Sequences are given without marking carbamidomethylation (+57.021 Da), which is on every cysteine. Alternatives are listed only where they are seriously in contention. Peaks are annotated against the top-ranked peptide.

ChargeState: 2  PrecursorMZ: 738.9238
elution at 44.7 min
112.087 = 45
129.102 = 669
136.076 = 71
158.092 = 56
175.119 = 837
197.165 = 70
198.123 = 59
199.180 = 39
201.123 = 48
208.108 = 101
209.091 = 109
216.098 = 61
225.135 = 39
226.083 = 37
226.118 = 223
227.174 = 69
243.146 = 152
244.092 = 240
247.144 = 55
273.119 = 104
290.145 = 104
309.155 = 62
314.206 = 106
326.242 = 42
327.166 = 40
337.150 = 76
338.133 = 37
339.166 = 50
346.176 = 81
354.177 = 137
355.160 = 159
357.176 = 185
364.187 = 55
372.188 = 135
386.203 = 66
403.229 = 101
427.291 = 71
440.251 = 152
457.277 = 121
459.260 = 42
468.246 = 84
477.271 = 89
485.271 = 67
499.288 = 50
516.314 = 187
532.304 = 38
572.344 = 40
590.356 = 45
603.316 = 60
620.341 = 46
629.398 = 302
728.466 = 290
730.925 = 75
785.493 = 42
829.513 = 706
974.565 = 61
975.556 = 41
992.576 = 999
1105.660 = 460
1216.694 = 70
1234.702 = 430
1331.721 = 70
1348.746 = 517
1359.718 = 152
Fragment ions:
175.119: y1 +R
290.145: y2 +D
403.229: y3 +I
516.314: y4 +L
629.398: y5 +L
728.466: y6 +V
829.513: y7 +T
992.576: y8 +Y
1105.660: y9 +L
1234.702: y10 +E
1348.746: y11 +N
243.146: b2 +KN
372.188: b3 +E
485.271: b4 +L
158.092: y1-NH3
273.119: y2-NH3
386.203: y3-NH3
499.288: y4-NH3
974.565: y8-H2O
975.556: y8-NH3
1216.694: y10-H2O
1331.721: y11-NH3
225.135: b2-H2O
226.118: b2-NH3
354.177: b3-H2O
355.160: b3-NH3
468.246: b4-NH3
457.277: a4
199.180: internal LL-CO
201.123: internal TV
216.098: internal NE-CO
226.083: internal NE-H2O
227.174: internal LL
244.092: internal NE
314.206: internal TVL
326.242: internal VLL
339.166: internal NEL-H2O
346.176: internal YTV-H2O
357.176: internal NEL
364.187: internal YTV
427.291: internal TVLL
477.271: internal LYTV
112.087: imm(R-NH3)
136.076: imm(Y)
Best candidate: KNELYTVLLIDR (very high)
Calculated monoisotopic mass: 1475.8348 Da
Observed mass: 1475.833 Da
Residues the ladder does not order: none

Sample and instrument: Sample conditions: run type: standard. Acquired with HCD fragmentation. The sample consists of synthetic peptides.